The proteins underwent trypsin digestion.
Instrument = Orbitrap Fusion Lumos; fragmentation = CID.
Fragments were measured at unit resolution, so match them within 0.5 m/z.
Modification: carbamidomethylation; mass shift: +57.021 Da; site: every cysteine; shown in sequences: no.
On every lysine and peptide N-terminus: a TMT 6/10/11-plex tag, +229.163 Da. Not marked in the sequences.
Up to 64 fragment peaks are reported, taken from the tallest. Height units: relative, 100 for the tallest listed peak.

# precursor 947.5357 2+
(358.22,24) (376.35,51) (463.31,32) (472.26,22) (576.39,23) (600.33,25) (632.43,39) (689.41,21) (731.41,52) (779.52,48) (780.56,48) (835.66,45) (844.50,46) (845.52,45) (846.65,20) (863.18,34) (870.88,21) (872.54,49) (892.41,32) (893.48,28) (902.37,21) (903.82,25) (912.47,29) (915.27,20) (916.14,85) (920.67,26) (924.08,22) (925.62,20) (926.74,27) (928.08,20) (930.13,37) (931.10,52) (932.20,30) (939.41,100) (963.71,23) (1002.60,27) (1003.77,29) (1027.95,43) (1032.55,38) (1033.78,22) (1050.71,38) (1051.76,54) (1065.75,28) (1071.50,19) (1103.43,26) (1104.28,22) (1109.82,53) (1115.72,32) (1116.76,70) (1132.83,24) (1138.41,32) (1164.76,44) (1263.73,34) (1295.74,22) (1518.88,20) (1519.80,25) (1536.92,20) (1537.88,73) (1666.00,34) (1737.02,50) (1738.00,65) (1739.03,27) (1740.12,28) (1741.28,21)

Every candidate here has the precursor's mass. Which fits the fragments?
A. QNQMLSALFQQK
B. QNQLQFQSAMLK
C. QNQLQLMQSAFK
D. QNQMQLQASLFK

Final answer: A, QNQMLSALFQQK.

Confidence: 99%
Fragment assignments:
- y1, 376.35
- y3, 632.43
- y4, 779.52
- y6, 963.71
- y7, 1050.71
- y11, 1536.92
- b1, 358.22
- b2, 472.26
- b3, 600.33
- b4, 731.41
- b5, 844.50
- b7, 1002.60
- b8, 1115.72
- b11, 1518.88
- y11-17, 1519.80
- parent-17(2+), 939.41